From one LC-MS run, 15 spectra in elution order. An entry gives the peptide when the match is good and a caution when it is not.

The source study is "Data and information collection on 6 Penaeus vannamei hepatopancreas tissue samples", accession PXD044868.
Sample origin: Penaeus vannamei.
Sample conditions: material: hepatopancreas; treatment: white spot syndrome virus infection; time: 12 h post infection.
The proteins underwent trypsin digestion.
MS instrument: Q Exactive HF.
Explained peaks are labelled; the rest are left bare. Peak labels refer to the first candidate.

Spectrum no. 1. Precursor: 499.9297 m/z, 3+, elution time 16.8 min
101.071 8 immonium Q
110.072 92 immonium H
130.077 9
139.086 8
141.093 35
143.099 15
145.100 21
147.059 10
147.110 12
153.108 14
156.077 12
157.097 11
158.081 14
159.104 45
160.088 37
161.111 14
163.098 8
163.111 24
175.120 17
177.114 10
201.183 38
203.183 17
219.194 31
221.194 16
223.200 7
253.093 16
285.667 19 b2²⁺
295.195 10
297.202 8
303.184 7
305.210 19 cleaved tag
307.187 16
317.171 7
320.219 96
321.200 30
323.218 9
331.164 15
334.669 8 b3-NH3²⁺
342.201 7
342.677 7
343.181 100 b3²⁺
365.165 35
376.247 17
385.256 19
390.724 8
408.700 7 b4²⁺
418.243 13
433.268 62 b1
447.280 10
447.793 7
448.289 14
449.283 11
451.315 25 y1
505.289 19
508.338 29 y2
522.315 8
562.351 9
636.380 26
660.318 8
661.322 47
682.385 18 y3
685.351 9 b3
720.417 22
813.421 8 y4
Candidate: [iTRAQ8plex]-QHDMC[Propionamide]GK[iTRAQ8plex] (good, 90%)
Calculated monoisotopic mass: 1496.7689 Da | Cleavages seen: 6 of 6 | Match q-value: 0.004 | Protein match: Glutathione S-transferase (C7M84_002351, A0A423TR82)

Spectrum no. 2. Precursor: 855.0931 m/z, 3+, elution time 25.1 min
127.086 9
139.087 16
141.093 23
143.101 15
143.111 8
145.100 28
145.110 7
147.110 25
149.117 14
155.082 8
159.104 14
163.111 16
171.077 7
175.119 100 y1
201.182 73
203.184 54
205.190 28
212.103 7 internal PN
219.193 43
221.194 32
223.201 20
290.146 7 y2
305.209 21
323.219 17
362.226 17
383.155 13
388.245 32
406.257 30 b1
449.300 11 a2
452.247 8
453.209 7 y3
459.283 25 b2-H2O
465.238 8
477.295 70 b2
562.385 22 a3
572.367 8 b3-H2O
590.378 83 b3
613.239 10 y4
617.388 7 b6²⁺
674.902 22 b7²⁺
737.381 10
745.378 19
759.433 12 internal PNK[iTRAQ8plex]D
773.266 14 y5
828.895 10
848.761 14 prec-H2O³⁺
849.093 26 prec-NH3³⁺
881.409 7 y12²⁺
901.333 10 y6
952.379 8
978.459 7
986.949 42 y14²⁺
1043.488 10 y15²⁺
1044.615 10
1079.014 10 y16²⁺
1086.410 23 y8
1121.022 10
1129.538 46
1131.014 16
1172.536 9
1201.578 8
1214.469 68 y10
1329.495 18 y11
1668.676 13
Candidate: [iTRAQ8plex]-TALPNK[iTRAQ8plex]DGAGQQC[Carbamidomethyl]C[Carbamidomethyl]YDR picked at isotope +1 (firm, 99%)
Calculated monoisotopic mass: 2561.2576 Da | Cleavages seen: 13 of 16 | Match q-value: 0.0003 | Protein match: Protein mesh (C7M84_003489, A0A423TMW9)

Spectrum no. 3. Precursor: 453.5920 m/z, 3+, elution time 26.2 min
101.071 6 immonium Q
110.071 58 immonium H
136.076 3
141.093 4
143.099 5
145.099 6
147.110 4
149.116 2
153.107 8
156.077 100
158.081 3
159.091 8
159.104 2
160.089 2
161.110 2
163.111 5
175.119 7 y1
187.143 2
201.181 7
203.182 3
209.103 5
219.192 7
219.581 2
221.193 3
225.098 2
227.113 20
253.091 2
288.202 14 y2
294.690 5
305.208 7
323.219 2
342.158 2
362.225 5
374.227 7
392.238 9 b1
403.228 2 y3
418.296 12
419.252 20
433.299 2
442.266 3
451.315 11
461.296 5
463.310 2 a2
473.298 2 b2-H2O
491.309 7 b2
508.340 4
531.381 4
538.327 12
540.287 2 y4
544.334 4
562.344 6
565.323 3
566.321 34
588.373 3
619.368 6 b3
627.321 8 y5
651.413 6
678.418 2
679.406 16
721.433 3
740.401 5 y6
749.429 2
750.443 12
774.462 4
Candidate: [iTRAQ8plex]-SVQISHDLR (good, 95%)
Calculated monoisotopic mass: 1357.7621 Da | Cleavages seen: 8 of 8 | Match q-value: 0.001 | Protein match: Cadherin domain-containing protein (C7M84_013426, A0A423SW38)

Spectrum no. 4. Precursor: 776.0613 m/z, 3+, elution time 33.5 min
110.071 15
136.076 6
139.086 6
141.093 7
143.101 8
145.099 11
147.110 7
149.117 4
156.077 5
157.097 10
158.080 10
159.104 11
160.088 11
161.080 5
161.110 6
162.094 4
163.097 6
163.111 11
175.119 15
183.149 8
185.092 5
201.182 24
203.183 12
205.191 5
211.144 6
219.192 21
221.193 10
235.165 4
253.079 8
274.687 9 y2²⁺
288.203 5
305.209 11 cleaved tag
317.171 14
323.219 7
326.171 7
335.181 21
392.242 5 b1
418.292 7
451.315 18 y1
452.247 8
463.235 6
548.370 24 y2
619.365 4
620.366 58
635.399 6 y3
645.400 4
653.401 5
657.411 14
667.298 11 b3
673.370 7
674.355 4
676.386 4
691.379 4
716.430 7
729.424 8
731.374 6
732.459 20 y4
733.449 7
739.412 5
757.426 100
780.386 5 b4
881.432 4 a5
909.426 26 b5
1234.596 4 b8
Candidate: [iTRAQ8plex]-SC[Carbamidomethyl]DLEPLDTGN[Deamidated]SPSPK[iTRAQ8plex] (fair, 65%); alternatively [iTRAQ8plex]-SC[Carbamidomethyl]DLEPLDTGNSPSPK[iTRAQ8plex] picked at isotope +1 (speculative, 25%)
Deamidation and a 13C precursor both add about 1 Da.
Protein match: Putative golgi-associated PDZ and coiled-coil motif-containing protein-like (C7M84_011534, A0A3R7SPX9)

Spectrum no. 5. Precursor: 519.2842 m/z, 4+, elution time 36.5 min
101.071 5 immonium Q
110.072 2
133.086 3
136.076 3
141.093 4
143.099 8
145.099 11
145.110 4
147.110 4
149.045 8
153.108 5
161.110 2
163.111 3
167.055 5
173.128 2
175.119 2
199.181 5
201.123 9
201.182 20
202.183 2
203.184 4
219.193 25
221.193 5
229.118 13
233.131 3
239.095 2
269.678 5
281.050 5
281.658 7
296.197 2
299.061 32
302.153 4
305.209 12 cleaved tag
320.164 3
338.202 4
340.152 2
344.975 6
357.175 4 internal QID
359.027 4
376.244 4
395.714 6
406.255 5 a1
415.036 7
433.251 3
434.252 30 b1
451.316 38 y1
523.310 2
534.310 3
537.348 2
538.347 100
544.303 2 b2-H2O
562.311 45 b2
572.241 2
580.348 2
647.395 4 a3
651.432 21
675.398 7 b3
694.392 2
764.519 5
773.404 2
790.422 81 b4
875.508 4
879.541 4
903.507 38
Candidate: [iTRAQ8plex]-EQIDNM[Oxidation]EQQLAK[iTRAQ8plex] picked at isotope +3 (tentative, 50%); alternatively another sequence or form (tentative, 50%)

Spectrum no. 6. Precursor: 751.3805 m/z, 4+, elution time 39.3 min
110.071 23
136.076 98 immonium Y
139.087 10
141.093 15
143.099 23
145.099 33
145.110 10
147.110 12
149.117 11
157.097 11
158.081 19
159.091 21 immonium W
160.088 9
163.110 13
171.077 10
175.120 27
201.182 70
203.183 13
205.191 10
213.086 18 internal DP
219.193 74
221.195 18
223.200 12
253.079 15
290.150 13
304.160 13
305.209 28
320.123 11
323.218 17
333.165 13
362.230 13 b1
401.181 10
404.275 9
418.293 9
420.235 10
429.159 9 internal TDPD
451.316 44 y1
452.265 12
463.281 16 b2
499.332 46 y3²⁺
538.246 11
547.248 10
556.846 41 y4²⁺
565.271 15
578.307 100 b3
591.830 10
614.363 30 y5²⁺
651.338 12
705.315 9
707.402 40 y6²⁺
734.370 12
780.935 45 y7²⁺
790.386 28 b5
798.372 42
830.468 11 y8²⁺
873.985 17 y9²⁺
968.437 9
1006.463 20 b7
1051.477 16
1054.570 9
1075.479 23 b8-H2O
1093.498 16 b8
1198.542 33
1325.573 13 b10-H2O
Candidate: [iTRAQ8plex]-GTDPDTDSYSVFWDN[Deamidated]NK[iTRAQ8plex]K[iTRAQ8plex] (firm, 98%)
Calculated monoisotopic mass: 3001.5073 Da | Cleavages seen: 14 of 17 | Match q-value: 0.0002 | Protein match: nicotinamidase (C7M84_000007, A0A423TXX2)

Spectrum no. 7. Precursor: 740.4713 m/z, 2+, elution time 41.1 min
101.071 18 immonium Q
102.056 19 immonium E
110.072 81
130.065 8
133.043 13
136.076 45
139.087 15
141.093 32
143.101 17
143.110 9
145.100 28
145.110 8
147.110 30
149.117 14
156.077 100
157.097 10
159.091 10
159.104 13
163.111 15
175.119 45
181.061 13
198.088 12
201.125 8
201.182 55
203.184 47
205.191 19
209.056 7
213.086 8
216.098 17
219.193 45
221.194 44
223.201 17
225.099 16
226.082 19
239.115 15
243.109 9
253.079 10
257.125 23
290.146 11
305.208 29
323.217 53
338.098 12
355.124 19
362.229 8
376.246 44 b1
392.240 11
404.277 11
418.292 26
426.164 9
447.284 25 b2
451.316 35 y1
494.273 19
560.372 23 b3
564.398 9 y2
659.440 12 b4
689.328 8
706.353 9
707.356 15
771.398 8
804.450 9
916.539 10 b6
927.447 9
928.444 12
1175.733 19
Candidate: [iTRAQ8plex]-AALVQEIK[iTRAQ8plex] (fair, 65%); alternatively another sequence or form (speculative, 35%)

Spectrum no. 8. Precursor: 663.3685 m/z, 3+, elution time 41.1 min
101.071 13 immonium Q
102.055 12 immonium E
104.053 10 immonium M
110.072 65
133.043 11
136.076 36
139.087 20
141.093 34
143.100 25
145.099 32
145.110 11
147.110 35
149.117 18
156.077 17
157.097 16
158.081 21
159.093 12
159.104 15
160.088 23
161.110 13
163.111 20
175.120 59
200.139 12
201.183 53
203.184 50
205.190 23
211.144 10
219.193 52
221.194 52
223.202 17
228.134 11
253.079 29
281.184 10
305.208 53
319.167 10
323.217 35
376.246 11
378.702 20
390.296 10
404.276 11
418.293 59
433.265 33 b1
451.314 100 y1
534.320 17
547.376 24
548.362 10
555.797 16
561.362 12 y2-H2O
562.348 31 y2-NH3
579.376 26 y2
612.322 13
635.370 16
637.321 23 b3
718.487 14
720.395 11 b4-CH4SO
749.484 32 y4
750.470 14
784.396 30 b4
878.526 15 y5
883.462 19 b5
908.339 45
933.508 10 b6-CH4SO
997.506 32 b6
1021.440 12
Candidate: [iTRAQ8plex]-QM[Oxidation]GFVNIEGLQK[iTRAQ8plex] (firm, 99%)
Calculated monoisotopic mass: 1987.1022 Da | Cleavages seen: 9 of 11 | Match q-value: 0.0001 | Protein match: Carboxypeptidase (C7M84_002022, A0A423TS39)

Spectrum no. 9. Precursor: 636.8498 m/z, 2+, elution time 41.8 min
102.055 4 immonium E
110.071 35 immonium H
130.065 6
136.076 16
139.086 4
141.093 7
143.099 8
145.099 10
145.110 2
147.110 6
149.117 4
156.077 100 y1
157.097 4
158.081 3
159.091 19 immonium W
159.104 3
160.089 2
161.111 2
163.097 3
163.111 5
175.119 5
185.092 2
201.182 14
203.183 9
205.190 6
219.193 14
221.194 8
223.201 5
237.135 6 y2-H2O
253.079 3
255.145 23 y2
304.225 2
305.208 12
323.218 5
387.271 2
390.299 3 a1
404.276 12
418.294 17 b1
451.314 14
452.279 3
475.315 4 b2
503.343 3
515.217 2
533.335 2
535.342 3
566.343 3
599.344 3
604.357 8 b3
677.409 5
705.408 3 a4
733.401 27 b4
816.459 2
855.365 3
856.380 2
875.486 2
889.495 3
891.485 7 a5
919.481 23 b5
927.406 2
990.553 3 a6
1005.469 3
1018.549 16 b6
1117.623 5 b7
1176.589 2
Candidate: [iTRAQ8plex]-IGEEWVVH (firm, 99%)
Calculated monoisotopic mass: 1271.6817 Da | Cleavages seen: 7 of 7 | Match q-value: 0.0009

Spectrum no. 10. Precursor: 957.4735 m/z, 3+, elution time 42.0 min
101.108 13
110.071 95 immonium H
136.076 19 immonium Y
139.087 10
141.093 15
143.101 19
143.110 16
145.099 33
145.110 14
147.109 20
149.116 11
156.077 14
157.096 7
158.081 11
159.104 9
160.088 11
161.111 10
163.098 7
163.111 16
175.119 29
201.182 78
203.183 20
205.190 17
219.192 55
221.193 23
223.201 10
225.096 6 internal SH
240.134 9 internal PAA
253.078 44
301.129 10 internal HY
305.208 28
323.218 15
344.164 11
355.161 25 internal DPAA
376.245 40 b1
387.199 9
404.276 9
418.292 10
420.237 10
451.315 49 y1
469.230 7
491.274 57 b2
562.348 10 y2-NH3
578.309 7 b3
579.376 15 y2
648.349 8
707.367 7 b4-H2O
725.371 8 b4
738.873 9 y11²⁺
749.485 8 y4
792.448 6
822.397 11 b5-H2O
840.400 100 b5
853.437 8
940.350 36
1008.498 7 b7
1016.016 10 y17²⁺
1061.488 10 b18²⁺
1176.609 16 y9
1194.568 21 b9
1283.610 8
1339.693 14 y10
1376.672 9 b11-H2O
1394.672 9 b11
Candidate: [iTRAQ8plex]-ADSFDPAADLSHYS[Dehydrated]DGGEAVQK[iTRAQ8plex] (tentative, 45%); alternatively [iTRAQ8plex]-ADSFDPAADLSHYSD[Dehydrated]GGEAVQK[iTRAQ8plex] (speculative, 25%); alternatively [iTRAQ8plex]-ADSFDPAADLSHYSDGGE[Dehydrated]AVQK[iTRAQ8plex] (speculative, 15%); alternatively another sequence or form (speculative, 15%)
Same sequence; the site is what is uncertain.

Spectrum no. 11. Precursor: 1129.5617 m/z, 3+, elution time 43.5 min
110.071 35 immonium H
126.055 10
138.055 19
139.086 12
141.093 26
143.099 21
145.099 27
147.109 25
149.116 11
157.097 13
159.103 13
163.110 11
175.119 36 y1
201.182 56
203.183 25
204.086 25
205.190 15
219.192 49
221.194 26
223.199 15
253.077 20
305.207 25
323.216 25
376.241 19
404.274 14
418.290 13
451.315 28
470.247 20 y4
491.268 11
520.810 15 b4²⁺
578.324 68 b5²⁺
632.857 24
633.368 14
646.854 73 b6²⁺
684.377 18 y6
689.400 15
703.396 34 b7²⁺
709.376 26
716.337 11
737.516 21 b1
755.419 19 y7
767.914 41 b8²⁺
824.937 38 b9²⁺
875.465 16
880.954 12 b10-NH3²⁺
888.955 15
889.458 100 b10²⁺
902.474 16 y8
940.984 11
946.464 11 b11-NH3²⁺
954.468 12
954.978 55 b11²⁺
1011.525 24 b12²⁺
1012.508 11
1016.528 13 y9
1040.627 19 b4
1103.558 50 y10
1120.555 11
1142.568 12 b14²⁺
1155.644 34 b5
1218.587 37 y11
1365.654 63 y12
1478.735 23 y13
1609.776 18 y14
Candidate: [iTRAQ8plex]-K[iTRAQ8plex]STDDHLENEMIFDSNFATLSHAR (fair, 75%); alternatively another sequence or form (speculative, 25%)

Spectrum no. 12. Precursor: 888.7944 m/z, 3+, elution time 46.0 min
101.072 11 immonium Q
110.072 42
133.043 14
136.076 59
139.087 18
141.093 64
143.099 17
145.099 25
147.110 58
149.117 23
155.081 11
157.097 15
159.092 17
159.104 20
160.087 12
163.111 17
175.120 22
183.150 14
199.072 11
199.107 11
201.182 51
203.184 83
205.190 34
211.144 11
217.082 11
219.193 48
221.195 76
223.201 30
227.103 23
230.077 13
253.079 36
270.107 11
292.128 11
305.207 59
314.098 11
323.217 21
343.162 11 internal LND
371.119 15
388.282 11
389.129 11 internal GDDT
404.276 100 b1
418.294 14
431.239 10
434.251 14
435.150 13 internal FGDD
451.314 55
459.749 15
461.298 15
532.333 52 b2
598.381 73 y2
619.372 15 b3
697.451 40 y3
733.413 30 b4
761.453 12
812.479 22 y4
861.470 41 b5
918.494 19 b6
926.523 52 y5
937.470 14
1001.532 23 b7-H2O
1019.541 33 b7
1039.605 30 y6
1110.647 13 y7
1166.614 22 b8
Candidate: [iTRAQ8plex]-VQSNQGTFGDDTALNDVK[iTRAQ8plex]F (firm, 99%)
Calculated monoisotopic mass: 2663.3652 Da | Cleavages seen: 14 of 18 | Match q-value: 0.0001 | Protein match: Putative vitelline membrane outer layer protein 1-like isoform X2 (C7M84_019194, A0A423SFH7)

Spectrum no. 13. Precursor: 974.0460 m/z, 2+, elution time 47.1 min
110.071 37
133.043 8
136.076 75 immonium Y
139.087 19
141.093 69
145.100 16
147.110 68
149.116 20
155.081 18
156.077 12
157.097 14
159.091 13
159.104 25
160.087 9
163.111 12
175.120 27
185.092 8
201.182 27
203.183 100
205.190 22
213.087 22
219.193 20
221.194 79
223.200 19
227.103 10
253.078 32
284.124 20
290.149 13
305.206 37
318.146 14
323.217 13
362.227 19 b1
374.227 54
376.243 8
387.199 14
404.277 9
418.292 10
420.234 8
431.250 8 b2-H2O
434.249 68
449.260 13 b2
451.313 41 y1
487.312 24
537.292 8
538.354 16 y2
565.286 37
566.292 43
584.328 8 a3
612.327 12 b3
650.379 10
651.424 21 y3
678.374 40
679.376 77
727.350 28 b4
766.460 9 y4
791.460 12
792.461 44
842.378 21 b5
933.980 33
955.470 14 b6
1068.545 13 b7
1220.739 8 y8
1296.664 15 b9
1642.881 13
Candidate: [iTRAQ8plex]-GSYN[Deamidated]DILLDISK[iTRAQ8plex] (firm, 99%)
Calculated monoisotopic mass: 1946.0822 Da | Cleavages seen: 11 of 11 | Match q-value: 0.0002 | Protein match: Uncharacterized protein (C7M84_016166, A0A3R7QFI6)

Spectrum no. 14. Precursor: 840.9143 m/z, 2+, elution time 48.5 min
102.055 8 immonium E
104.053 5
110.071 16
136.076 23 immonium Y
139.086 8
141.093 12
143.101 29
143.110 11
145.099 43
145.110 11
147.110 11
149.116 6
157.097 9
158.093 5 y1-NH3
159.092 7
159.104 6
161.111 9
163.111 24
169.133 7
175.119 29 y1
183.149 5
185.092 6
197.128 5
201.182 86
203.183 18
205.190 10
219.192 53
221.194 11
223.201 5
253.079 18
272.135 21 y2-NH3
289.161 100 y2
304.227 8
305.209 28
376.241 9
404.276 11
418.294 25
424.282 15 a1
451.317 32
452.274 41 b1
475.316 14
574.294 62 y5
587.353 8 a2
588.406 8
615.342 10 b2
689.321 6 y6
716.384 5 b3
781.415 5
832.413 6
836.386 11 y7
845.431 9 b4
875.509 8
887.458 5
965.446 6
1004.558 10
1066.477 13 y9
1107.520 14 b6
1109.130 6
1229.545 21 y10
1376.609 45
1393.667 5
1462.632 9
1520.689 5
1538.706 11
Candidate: [iTRAQ8plex]-FYTEFDLGN[Deamidated]NR (firm, 99%)
Calculated monoisotopic mass: 1679.8098 Da | Cleavages seen: 8 of 10 | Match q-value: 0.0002

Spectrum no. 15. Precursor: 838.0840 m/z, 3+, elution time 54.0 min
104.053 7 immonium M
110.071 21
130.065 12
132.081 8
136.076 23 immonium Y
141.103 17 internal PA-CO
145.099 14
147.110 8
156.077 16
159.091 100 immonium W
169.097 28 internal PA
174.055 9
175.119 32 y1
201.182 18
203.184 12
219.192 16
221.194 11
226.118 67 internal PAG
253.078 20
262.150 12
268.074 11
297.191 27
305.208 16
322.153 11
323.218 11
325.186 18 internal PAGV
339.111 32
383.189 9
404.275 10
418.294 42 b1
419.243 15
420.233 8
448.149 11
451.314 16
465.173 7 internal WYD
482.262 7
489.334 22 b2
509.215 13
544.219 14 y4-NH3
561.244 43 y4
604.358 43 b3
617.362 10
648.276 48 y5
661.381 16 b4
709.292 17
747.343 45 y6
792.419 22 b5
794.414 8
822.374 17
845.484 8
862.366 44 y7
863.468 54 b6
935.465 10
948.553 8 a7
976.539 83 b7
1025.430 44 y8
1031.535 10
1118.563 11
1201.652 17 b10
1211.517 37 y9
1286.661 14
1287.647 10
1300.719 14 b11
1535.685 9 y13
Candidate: [iTRAQ8plex]-LAN[Deamidated]GMALPAGVWYDVSPC[Carbamidomethyl]ER picked at isotope +1 (good, 90%)
Calculated monoisotopic mass: 2510.2241 Da | Cleavages seen: 15 of 19 | Protein match: Putative hemocytin (C7M84_019118, A0A3R7P7D5)